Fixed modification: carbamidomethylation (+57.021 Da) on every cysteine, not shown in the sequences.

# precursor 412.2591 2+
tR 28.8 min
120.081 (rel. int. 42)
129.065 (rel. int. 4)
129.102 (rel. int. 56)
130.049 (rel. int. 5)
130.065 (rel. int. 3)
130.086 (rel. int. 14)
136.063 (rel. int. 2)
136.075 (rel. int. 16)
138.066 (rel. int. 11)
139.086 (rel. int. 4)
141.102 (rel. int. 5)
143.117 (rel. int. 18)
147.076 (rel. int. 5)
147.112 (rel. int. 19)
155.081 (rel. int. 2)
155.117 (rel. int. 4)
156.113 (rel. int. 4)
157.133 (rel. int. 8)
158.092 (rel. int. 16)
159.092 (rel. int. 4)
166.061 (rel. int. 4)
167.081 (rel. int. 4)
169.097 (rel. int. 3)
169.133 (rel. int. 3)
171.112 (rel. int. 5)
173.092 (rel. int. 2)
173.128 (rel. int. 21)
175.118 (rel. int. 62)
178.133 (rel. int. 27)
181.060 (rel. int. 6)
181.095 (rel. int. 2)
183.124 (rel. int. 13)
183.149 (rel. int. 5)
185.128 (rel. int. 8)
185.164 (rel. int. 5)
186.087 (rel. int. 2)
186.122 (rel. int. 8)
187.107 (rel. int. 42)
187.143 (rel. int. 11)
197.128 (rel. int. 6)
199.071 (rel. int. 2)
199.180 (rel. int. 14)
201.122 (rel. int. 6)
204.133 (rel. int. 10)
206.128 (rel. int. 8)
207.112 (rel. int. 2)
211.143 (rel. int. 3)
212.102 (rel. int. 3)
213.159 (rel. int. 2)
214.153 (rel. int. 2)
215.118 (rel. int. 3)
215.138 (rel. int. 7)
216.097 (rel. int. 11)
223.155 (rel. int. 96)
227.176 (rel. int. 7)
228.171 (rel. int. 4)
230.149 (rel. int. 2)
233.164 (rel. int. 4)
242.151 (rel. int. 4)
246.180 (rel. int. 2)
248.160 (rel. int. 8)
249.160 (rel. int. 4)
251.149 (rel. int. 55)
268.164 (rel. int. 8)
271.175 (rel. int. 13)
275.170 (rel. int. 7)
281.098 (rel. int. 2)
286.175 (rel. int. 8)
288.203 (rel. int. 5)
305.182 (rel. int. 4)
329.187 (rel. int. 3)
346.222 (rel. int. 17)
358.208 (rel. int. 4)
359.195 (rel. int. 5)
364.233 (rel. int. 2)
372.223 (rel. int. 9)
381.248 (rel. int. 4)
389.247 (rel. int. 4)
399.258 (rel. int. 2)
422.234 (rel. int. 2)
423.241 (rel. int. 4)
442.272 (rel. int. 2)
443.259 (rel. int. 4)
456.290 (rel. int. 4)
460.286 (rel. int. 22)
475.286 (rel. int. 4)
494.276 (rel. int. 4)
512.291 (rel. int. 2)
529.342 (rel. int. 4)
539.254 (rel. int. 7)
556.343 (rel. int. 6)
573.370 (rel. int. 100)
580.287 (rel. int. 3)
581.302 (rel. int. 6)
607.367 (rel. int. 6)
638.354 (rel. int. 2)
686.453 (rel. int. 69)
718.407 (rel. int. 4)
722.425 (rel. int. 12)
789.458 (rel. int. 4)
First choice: HLLATLR (99%)
PTMs: none; Molecular formula: C37H66N12O9; Theoretical neutral mass: 822.5076 Da; Precursor error: -4.8 ppm; Intensity explained: 51%; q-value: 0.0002; Protein match: Ribosomal RNA-processing protein 8 (Rrp8, Q9DB85); Measured neutral mass: 822.504 Da; Residues whose order the peaks leave open: none
Fragment assignments: 155.08 [internal AT-H2O], 157.13 [internal LA-CO], 158.09 [y1-NH3], 173.09 [internal AT], 175.12 [y1], 185.13 [internal LA], 187.14 [internal TL-CO], 197.13 [internal TL-H2O], 199.18 [internal LL-CO], 215.14 [internal TL], 223.16 [a2], 227.18 [internal LL], 251.15 [b2], 268.16 [internal LAT-H2O], 271.18 [y2-NH3], 286.18 [internal LAT], 288.20 [y2], 346.22 [b3-H2O], 364.23 [b3], 372.22 [y3-NH3], 389.25 [y3], 399.26 [internal LLAT], 442.27 [y4-H2O], 443.26 [y4-NH3], 460.29 [y4], 556.34 [y5-NH3], 573.37 [y5], 686.45 [y6]

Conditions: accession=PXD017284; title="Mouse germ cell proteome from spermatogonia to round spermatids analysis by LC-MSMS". The sample was sourced from Mus musculus. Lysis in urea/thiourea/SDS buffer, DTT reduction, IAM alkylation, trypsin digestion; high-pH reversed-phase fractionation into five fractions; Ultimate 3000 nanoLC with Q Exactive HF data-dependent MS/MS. The sample: material: male germ cells; fraction: fraction 5. enzyme=trypsin. Instrument and fragmentation method: Q Exactive HF, HCD.